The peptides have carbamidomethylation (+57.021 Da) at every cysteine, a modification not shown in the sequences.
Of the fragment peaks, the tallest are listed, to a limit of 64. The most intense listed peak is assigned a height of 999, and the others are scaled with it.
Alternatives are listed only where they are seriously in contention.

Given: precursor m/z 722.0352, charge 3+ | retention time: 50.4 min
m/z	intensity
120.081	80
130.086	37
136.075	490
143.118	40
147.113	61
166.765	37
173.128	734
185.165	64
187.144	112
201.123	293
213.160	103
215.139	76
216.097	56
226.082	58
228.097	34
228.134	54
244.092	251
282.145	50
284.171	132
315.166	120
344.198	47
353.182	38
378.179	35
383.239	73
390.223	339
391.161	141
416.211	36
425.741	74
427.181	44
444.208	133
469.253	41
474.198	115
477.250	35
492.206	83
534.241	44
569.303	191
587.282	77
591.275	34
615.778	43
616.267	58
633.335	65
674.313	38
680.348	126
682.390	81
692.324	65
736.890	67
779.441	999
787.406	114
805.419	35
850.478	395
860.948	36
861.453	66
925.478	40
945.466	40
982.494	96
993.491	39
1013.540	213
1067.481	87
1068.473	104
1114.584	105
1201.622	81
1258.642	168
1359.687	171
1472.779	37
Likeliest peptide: SLNEFTITGSTYAPIGEVHK
Est. probability: 0.99
Alternative assignments: none found
Formula: C97H150N24O32; Monoisotopic mass: 2163.0848 Da; Precursor error: -0.5 ppm; Protein: Sarcoplasmic/endoplasmic reticulum calcium ATPase 2 (ATP2A2, P16615); Protein positions: 378-397; Organism: Homo sapiens; Order not fixed by the main ion series: S1-L2, G16-E17
Peak identities: 120.081 F immonium | 130.086 y1-17 | 136.075 Y immonium | 147.113 y1 | 173.128 a2 | 187.144 int. TI-28 | 201.123 b2 | 215.139 int. TI | 216.097 int. NE-28 | 226.082 int. NE-18 | 228.134 int. LN | 244.092 int. NE | 284.171 y2 | 315.166 b3 | 383.239 y3 | 390.223 y7^2+ | 391.161 int. NEF | 416.211 a4 | 425.741 y8^2+ | 427.181 b4-17 | 444.208 b4 | 492.206 int. NEFT | 569.303 y5 | 591.275 b5 | 633.335 int. PIGEVH | 674.313 b6-18 | 680.348 y13^2+ | 682.390 y6 | 692.324 b6 | 736.890 y14^2+ | 779.441 y7 | 787.406 y15^2+ | 850.478 y8 | 860.948 y16^2+ | 861.453 y16^2+ 13C | 945.466 b9-18 | 982.494 y18^2+ | 1013.540 y9 | 1114.584 y10 | 1201.622 y11 | 1258.642 y12 | 1359.687 y13 | 1472.779 y14

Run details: Sample species: Homo sapiens. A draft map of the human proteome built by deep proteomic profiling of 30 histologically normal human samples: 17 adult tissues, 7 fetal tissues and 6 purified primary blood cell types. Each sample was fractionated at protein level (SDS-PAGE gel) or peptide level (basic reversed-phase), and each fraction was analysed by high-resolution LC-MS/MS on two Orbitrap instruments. Method used for fragmentation: HCD.